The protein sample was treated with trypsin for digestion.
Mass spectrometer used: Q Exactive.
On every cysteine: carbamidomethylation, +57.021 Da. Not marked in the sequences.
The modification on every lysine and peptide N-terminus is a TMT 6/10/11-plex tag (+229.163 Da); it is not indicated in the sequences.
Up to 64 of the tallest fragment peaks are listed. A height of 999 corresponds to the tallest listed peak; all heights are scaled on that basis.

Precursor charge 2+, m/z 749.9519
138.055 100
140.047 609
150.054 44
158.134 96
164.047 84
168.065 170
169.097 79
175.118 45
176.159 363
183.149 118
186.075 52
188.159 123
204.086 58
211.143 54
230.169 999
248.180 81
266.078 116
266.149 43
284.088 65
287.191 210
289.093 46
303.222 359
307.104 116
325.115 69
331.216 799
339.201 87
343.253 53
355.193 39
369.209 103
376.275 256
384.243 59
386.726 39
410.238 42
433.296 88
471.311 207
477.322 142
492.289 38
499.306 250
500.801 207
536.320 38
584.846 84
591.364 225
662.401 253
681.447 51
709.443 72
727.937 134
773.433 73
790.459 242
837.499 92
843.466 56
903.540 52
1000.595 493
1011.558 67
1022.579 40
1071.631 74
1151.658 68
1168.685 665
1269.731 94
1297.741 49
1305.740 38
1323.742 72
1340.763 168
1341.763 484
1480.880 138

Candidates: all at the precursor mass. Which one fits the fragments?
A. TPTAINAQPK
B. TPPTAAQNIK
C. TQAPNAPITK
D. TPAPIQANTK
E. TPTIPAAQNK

Choice D (TPAPIQANTK). Count the b and y ions that match: 6 for A, 6 for B, 6 for C, 17 for D and 6 for E.

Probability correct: 0.99
Interpreted peaks: y1 at 376.275, y2 at 477.322, y3 at 591.364, y4 at 662.401, y5 at 790.459, y6 at 903.540, y7 at 1000.595, y7++ at 500.801, y8 at 1071.631, y8++ at 536.320, y9 at 1168.685, y9++ at 584.846, b1 at 331.216, b3 at 499.306, b5 at 709.443, b6 at 837.499, b8 at 1022.579, y5-NH3 at 773.433, y5-H2O++ at 386.726, y7-NH3++ at 492.289, y9-NH3 at 1151.658, a1 at 303.222, a3 at 471.311, a5 at 681.447, int. PA at 169.097, int. PI-CO at 183.149, int. PI at 211.143, int. PAP at 266.149, int. PIQ at 339.201, int. APIQ at 410.238, intact tag at 230.169